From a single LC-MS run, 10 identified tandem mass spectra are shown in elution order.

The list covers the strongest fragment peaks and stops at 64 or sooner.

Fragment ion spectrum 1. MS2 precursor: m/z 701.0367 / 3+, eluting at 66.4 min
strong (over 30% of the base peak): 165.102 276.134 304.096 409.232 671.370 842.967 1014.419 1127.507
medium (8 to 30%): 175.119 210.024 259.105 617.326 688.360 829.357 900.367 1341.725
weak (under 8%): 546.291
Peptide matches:
1. GMDIGSAKPSKEVLAAHPHR	0.90
Monoisotopic mass: 2100.0898 Da
Precursor error: -0.7 ppm
Taxon: Pseudomonas putida
Precursor neutral mass: 2100.088 Da
Order not shown by the fragments: G1-D3, G5-K8, P9-L14, P18-H19
Fragment annotation: 175.119 [y1], 409.232 [y3], 546.291 [y4], 617.326 [y5], 688.360 [y6], 1341.725 [y12], 671.370 [y12²⁺], 842.967 [y16²⁺], 304.096 [b3]

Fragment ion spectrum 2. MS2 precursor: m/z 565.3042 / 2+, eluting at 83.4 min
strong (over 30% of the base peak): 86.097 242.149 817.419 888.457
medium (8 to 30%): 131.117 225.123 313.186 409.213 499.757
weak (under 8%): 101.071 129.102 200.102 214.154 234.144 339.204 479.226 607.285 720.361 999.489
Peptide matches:
1. IQAPLQNMSK	0.99
Monoisotopic mass: 1128.5961 Da
Precursor error: -2.0 ppm
Taxon: Pseudomonas putida
Precursor neutral mass: 1128.594 Da
Order not shown by the fragments: I1-Q2, P4-L5, N7-M8, S9-K10
Fragment annotation: 234.144 [y2], 479.226 [y4], 607.285 [y5], 817.419 [y7], 409.213 [y7²⁺], 888.457 [y8], 242.149 [b2], 313.186 [b3], 129.102 [y1-H2O], 999.489 [y9-NH3], 499.757 [y9-H2O²⁺], 225.123 [b2-NH3], 214.154 [a2], 200.102 [int QA], 339.204 [int PLQ], 86.097 [imm(L/I)], 101.071 [imm(Q)]

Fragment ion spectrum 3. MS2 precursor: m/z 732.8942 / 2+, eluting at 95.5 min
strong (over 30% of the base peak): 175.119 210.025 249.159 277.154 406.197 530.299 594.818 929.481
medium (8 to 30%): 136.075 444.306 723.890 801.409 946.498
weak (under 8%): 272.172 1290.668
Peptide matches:
1. LYEIGAGTSEIRR	0.90
Monoisotopic mass: 1463.7732 Da
Precursor error: +0.4 ppm
Taxon: Pseudomonas putida
Precursor neutral mass: 1463.774 Da
Order not shown by the fragments: L1-Y2, G5-E10, I11-R12
Fragment annotation: 175.119 [y1], 444.306 [y3], 946.498 [y9], 530.299 [y10²⁺], 594.818 [y11²⁺], 277.154 [b2], 406.197 [b3], 1290.668 [b12], 929.481 [y9-NH3], 249.159 [a2], 723.890 [precursor-H2O²⁺], 136.075 [imm(Y)]

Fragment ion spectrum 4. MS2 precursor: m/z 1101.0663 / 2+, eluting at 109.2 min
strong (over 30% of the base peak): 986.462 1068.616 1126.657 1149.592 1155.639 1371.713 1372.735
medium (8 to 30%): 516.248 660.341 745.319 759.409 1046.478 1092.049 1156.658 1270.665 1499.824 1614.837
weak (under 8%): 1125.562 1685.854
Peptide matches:
1. AIMEAADKTDSPVIVQASAGAR	0.90
Monoisotopic mass: 2200.1158 Da
Precursor error: +1.0 ppm
Taxon: Pseudomonas putida
Precursor neutral mass: 2200.118 Da
Order not shown by the fragments: A1-A5, P12-I14, Q16-R22
Fragment annotation: 660.341 [y7], 759.409 [y8], 1068.616 [y11], 1155.639 [y12], 1270.665 [y13], 1371.713 [y14], 1499.824 [y15], 1614.837 [y16], 1685.854 [y17], 516.248 [b5], 1046.478 [b10], 1092.049 [precursor-H2O²⁺]

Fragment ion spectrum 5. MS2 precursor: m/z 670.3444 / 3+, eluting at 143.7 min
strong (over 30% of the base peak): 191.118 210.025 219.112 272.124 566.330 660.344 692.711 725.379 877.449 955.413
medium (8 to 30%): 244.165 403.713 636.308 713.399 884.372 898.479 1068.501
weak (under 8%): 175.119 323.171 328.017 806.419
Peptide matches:
1. HNAEIAIGAYANAFPPQPK	0.90
Monoisotopic mass: 2008.0167 Da
Precursor error: -2.6 ppm
Taxon: Pseudomonas putida
Precursor neutral mass: 2008.011 Da
Order not shown by the fragments: H1-A6, I7-G8, Y10-A11, N12-A13, P15-Q17, P18-K19
Fragment annotation: 244.165 [y2], 566.330 [y5], 713.399 [y6], 898.479 [y8], 636.308 [b6], 806.419 [b8], 403.713 [b8²⁺], 877.449 [b9], 323.171 [int PPQ]

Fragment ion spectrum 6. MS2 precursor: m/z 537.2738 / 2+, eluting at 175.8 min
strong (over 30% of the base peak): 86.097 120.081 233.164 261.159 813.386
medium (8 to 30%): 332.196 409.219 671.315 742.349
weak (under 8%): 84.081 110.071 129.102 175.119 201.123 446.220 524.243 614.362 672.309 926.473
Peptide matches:
1. FLAAFDFSR	0.99
Monoisotopic mass: 1072.5342 Da
Precursor error: -1.1 ppm
Taxon: Pseudomonas putida
Precursor neutral mass: 1072.533 Da
Order not shown by the fragments: F7-S8
Fragment annotation: 175.119 [y1], 409.219 [y3], 524.243 [y4], 671.315 [y5], 742.349 [y6], 813.386 [y7], 926.473 [y8], 261.159 [b2], 332.196 [b3], 233.164 [a2], 86.097 [imm(L/I)], 120.081 [imm(F)]

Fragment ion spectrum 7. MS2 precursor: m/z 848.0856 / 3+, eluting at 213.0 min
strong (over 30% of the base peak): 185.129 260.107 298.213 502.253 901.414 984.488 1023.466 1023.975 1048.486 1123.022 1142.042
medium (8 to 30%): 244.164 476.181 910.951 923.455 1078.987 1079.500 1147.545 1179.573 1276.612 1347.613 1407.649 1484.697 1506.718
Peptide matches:
1. ALIAQGDFLEHAEVFGNFYGTSR	0.90
Monoisotopic mass: 2541.2288 Da
Precursor error: +2.4 ppm
Taxon: Pseudomonas putida
Precursor neutral mass: 2541.235 Da
Order not shown by the fragments: A1-L2, A4-Q5, G6-E10, G16-R23
Fragment annotation: 901.414 [y8], 1048.486 [y9], 1147.545 [y10], 1276.612 [y11], 1347.613 [y12], 1484.697 [y13], 1023.466 [y18²⁺], 1123.022 [y20²⁺], 1179.573 [y21²⁺], 185.129 [b2], 298.213 [b3], 1078.987 [y19-NH3²⁺], 1023.975 [y18²⁺ 13C]

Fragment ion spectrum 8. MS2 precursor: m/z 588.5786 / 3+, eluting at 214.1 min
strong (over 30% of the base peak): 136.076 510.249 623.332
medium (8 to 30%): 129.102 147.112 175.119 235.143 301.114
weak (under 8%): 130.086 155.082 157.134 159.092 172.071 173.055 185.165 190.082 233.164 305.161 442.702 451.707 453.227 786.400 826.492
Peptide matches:
1. DGQMADMDNYLGMFR	0.99
Monoisotopic mass: 1762.7113 Da
Precursor error: +1.5 ppm
Taxon: Pseudomonas putida
Precursor neutral mass: 1762.714 Da
Order not shown by the fragments: D1-G2, M4-N9, M13-F14
Fragment annotation: 175.119 [y1], 453.227 [y3], 510.249 [y4], 623.332 [y5], 786.400 [y6], 173.055 [b2], 301.114 [b3], 305.161 [y2-NH3], 136.076 [imm(Y)]

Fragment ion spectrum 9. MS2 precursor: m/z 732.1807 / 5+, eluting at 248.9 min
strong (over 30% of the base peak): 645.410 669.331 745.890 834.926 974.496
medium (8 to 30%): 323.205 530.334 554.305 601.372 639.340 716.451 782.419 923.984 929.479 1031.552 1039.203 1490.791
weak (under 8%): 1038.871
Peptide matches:
1. STSGPILERPGDLAAMLTNLEPHDVLFIDEIHR	0.90
Monoisotopic mass: 3655.8668 Da
Precursor error: +0.1 ppm
Taxon: Pseudomonas putida
Precursor neutral mass: 3655.867 Da
Order not shown by the fragments: S1-I6, L7-L17, N19-E21, P22-L26, E30-R33
Fragment annotation: 554.305 [y4], 669.331 [y5], 782.419 [y6], 929.479 [y7], 1490.791 [y12], 745.890 [y12²⁺], 923.984 [y15²⁺], 974.496 [y16²⁺], 1038.871 [y27³⁺], 1039.203 [y27³⁺ 13C]

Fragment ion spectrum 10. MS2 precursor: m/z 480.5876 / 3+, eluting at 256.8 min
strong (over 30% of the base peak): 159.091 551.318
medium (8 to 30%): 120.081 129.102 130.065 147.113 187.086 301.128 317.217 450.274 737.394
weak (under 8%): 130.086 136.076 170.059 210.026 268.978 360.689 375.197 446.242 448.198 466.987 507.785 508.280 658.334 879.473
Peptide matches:
1. WNFLAAWAYGLK	0.99
Monoisotopic mass: 1438.7398 Da
Precursor error: +0.8 ppm
Taxon: Pseudomonas putida
Precursor neutral mass: 1438.741 Da
Order not shown by the fragments: W1-N2, A8-Y9, G10-L11
Fragment annotation: 147.113 [y1], 317.217 [y3], 551.318 [y5], 737.394 [y6], 879.473 [y8], 301.128 [b2], 448.198 [b3], 129.102 [y1-H2O], 130.086 [y1-NH3], 360.689 [y6-NH3²⁺], 446.242 [int NFLA], 120.081 [imm(F)], 136.076 [imm(Y)], 159.091 [imm(W)]

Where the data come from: Organism of origin: Pseudomonas putida KT2440. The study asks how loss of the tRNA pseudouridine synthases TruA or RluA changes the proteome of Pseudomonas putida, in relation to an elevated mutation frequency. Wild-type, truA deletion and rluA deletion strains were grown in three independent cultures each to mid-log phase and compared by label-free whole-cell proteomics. The sample: strain: PaW85 (KT2440 isogenic); material: whole cells; genotype: wild type; medium: M9 glucose + casamino acids; time: mid-log phase. Enzymatic digestion was performed using trypsin. Instrument: LTQ Orbitrap XL.